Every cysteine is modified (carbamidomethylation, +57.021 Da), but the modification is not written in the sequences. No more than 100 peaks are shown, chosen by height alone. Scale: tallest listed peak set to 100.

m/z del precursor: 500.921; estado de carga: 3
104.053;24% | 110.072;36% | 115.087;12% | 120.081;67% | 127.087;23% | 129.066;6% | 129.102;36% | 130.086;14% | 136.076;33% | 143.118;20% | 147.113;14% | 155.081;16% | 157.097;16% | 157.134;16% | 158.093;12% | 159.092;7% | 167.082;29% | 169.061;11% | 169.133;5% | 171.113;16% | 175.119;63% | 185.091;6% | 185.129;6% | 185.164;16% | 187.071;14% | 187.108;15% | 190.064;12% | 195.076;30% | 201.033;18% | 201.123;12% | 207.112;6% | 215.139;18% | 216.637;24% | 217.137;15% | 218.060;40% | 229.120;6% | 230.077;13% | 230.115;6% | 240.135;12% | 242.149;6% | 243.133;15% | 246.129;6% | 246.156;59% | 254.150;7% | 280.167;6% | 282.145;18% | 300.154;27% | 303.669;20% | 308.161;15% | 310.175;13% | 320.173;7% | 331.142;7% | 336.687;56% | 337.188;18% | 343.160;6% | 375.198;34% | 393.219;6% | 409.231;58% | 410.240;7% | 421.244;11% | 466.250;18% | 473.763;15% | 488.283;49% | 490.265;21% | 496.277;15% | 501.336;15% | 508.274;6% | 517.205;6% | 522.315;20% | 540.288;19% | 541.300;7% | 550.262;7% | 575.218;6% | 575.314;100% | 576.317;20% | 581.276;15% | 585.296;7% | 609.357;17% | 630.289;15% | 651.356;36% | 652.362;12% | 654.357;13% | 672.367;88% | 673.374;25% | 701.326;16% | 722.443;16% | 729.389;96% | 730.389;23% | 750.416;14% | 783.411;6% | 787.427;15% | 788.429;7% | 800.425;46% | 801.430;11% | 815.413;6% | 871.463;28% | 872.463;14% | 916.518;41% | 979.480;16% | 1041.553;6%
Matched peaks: [(575.31, "y(5)"), (729.39, "y(7)"), (672.37, "y(6)"), (175.12, "y(1)"), (246.16, "y(2)"), (336.69, "y(6)++"), (488.28, "y(4)"), (800.43, "y(8)"), (218.06, "b(2)"), (375.20, "y(3)"), (871.46, "y(9)"), (300.15, "int LEG"), (673.37, "y(6) isotope"), (730.39, "y(7) isotope"), (576.32, "y(5) isotope"), (282.15, "int LEG-H2O"), (337.19, "y(6)++ isotope"), (701.33, "b(7)"), (630.29, "b(6)"), (872.46, "y(9) isotope"), (654.36, "y(6)-H2O"), (158.09, "y(1)-NH3"), (190.06, "a(2)"), (801.43, "y(8) isotope"), (331.14, "b(3)"), (242.15, "int GLA"), (517.21, "b(5)")]
What it could be:
- GCLEGLAAGPSLEAR - secure
Chemical formula: C62H105N19O22S | Bonds covered: 12 of 14 | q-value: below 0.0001 | Species: Streptococcus mutans | Precursor neutral mass: 1499.741 Da

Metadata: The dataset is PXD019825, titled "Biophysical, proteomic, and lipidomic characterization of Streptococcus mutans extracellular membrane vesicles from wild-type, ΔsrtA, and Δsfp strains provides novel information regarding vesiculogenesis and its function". Organism(s): Streptococcus mutans serotype C. Recorded for this sample: material: cytoplasmic membrane; medium: Terleckyj defined medium; genotype: wild type. Proteolysis: trypsin. Recorded on Q Exactive HF.